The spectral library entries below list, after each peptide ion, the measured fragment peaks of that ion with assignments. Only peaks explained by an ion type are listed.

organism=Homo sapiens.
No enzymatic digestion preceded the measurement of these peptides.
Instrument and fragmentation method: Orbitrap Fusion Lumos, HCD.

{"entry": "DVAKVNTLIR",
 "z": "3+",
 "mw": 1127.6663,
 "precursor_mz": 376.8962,
 "moz": [175.1190,187.1077,288.2029,401.2872,422.2742,599.3506,616.3776,715.4464],
 "relInt": [26.9,100.0,21.2,8.2,14.3,7.8,47.3,82.6],
 "label": ["y1","a2","y2","y3","y7++","y5-NH3","y5","y6"]}
Posterior probability: 99%

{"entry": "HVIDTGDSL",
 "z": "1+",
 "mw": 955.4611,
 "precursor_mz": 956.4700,
 "moz": [110.0713,185.1648,201.1235,209.1396,213.1595,217.0820,219.1341,229.1184,237.1345,256.0929,274.1033,316.1498,328.1869,330.1659,334.1616,350.2183,361.1346,373.1716,389.1302,465.2455,474.2180,492.2300,538.2995,548.2829,566.2930,589.2473,605.3038,607.2546,623.3153,702.3280,720.3372,738.3419,797.3793,807.3621,825.3730,938.4579],
 "relInt": [22.0,1.9,2.1,87.1,2.0,3.4,1.8,3.7,100.0,2.6,6.7,1.5,2.5,3.3,1.5,34.4,4.3,2.5,6.2,34.1,3.4,9.0,4.2,8.3,11.6,8.4,3.1,3.4,6.5,7.0,8.8,24.0,2.1,5.3,11.1,14.1],
 "label": ["H immonium","internal VI-CO","y2-H2O","a2","internal VI","internal DT","y2","internal ID","b2","internal DTG-H2O","internal DTG","y3-H2O","internal VID","internal IDT","y3","b3","internal TGDS","y4-H2O","internal DTGD","b4","y5-H2O","y5","a5","b5-H2O","b5","y6-H2O","b6-H2O","y6","b6","y7-H2O","y7","b7","a8","b8-H2O","b8","parent-H2O"]}
Posterior probability: 99%

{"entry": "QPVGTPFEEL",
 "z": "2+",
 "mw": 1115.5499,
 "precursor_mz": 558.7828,
 "moz": [120.0809,132.1020,197.1285,209.0922,217.1338,241.0826,243.1340,245.1284,259.0929,261.1442,308.1602,325.1868,355.1980,374.1705,465.2454,466.2266,483.2562,503.2113,709.3659,710.3575,727.3780,838.4097,856.4207,967.4520,985.4672],
 "relInt": [44.8,79.2,30.6,9.3,15.4,17.3,100.0,18.6,19.3,7.9,9.6,8.6,8.9,43.4,28.9,25.0,31.2,21.1,33.3,16.8,37.7,45.8,32.7,21.6,18.8],
 "label": ["F immonium","y1","internal PV","b2-NH3","internal PF-CO","internal EE-H2O","y2-H2O","internal PF","internal EE","y2","b3-NH3","b3","internal PVGT","internal PFE","b5-H2O","b5-NH3","b5","internal PFEE","b7-H2O","b7-NH3","b7","b8-H2O","b8","b9-H2O","b9"]}
Posterior probability: 99%

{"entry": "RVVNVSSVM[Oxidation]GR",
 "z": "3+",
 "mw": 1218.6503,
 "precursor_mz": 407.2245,
 "moz": [112.0867,120.0807,175.1188,315.1775,355.2449,379.1761,414.2480,469.2885,501.2793,540.3629,565.2769,568.3572,588.3125,652.3101],
 "relInt": [19.3,54.6,73.9,19.8,22.4,20.5,19.8,100.0,56.6,25.4,47.4,23.1,59.2,28.2],
 "label": ["R-NH3 immonium","b2-NH3++","y1","y3-CH4SO","b3","y3","y4-CH4SO","b4","y5-CH4SO","a5","y5","b5","y6-CH4SO","y6"]}
Posterior probability: 99%

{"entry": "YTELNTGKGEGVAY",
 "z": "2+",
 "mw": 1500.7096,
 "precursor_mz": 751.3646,
 "moz": [136.0758,182.0813,186.1239,216.0985,228.1339,231.0980,237.1237,243.1331,247.1080,253.1182,265.1183,315.1665,343.1631,344.1823,376.1503,394.1605,507.2459,616.3096,621.2897,762.3792,780.3890,881.4340,890.4246,964.4667,977.4741,978.4572,995.4783,1093.5140,1108.5645,1150.5447,1232.5864,1237.6118,1249.6027],
 "relInt": [88.6,100.0,15.7,10.2,10.3,16.5,65.0,10.3,83.4,87.9,33.7,12.0,13.1,15.4,70.1,44.3,13.8,11.6,13.0,9.5,43.3,33.6,12.0,10.2,16.7,11.9,66.6,16.2,31.6,34.6,19.9,26.0,16.9],
 "label": ["Y immonium","y1","internal GK","internal NT","internal LN","internal TE","a2","internal EL","b2-H2O","y2","b2","internal KGE","internal GEGV","internal TEL","b3-H2O","b3","b4","b12-H2O++","b5","y8-H2O","y8","y9","b8-NH3","b9","y10-H2O","y10-NH3","y10","b10","y11","b11","b12-NH3","y12","b12"]}
Posterior probability: 99%